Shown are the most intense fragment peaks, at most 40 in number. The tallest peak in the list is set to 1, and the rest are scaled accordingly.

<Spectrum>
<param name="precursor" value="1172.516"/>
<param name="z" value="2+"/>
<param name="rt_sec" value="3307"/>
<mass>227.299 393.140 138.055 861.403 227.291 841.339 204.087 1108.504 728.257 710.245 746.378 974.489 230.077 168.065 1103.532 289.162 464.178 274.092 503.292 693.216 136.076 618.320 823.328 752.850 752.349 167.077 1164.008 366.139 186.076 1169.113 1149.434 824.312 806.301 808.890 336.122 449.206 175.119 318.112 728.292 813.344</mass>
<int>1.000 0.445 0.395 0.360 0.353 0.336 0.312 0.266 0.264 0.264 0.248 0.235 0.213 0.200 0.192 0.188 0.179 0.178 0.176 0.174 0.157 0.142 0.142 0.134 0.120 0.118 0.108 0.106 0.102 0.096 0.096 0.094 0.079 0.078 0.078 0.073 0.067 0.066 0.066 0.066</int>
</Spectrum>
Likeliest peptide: unassigned

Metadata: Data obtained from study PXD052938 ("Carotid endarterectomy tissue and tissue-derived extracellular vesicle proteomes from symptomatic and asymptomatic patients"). The sample originates from Homo sapiens. Digest: trypsin. The instrument in this experiment was Orbitrap Exploris 480; ions were fragmented by HCD.